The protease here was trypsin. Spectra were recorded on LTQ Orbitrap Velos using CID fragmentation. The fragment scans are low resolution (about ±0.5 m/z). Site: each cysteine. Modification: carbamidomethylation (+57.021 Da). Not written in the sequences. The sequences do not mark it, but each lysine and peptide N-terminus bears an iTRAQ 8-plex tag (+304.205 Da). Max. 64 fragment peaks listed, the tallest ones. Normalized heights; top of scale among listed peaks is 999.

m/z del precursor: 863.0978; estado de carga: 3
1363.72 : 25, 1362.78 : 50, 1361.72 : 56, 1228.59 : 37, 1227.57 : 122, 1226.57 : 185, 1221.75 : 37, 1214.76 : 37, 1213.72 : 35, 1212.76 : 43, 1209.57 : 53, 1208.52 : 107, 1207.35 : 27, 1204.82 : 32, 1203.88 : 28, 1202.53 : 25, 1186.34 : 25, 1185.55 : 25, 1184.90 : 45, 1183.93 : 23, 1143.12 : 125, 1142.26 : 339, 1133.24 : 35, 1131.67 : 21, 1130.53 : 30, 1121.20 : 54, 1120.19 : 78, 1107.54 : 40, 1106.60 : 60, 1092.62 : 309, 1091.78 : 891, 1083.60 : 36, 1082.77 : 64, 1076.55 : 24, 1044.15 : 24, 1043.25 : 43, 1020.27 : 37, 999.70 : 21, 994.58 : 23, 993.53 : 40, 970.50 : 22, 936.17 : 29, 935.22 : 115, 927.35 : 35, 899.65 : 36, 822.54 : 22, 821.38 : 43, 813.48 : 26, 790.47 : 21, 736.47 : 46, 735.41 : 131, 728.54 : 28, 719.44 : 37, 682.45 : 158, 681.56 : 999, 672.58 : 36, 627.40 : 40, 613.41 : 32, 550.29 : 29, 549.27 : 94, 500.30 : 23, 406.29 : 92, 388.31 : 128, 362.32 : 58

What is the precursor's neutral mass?
The m/z less the proton mass (1.00728), all multiplied by 3, is 2586.272 Da.

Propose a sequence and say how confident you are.
TPSEASFSDVRLEEGESSSLR [0.99]

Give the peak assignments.
549.27 y5 | 735.41 y7 | 993.53 y9 | 1106.60 y10 | 1361.72 y12 | 681.56 y12^2 | 899.65 y16^2 | 935.22 y17^2 | 999.70 y18^2 | 1043.25 y19^2 | 1091.78 y20^2 | 406.29 b1 | 719.44 b4 | 790.47 b5 | 1226.57 b9 | 1208.52 b9-18 | 550.29 y5 13C | 736.47 y7 13C | 994.58 y9 13C | 1107.54 y10 13C | 1209.57 b9-18 13C | 1227.57 b9 13C | 1362.78 y12 13C

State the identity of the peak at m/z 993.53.
The peak at m/z 993.53 is the ion y9, which here means the last 9 residues (EEGESSSLR), charge 1+.

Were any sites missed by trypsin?
1 left uncut: after R11.

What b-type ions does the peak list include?
b1, b4, b5 and b9.